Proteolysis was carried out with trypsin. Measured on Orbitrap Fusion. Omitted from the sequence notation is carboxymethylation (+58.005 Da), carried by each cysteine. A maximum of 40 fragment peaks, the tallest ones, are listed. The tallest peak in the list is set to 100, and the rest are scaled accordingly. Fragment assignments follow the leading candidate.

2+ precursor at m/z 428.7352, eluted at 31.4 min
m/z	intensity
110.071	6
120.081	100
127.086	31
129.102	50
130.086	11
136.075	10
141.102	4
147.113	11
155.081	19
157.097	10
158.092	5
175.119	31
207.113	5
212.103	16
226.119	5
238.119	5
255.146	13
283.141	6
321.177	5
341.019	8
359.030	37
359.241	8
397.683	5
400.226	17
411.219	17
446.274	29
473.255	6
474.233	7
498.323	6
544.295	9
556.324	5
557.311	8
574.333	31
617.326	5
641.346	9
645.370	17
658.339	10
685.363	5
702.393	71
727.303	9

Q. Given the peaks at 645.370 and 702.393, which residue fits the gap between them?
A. Spacing 57.023 -> glycine (G), residue mass 57.021.

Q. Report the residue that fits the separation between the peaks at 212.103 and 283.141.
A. A difference of 71.038 is observed; it matches alanine (A), residue mass 71.037.

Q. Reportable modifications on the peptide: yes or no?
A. No, there is none to report.

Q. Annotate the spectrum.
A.
127.09 → a(2)
155.08 → b(2)
158.09 → y(1)-NH3
175.12 → y(1)
212.10 → b(3)
226.12 → int(PGA)
255.15 → a(4)
283.14 → b(4)
359.24 → y(3)
400.23 → y(8) 2+
446.27 → y(4)
556.32 → y(5)-H2O
557.31 → y(5)-NH3
574.33 → y(5)
645.37 → y(6)
685.36 → y(7)-NH3
702.39 → y(7)

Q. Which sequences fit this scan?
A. GPGAQSALR
ID confidence: 99%
Other possibilities: n/a

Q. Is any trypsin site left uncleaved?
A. Zero missed sites.

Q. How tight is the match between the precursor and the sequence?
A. Calculation gives m/z 428.7354, hence an error of -0.5 ppm.

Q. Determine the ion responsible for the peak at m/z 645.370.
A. m/z 645.370 is identified as y(6), representing the last 6 residues (AQSALR), charge 1+.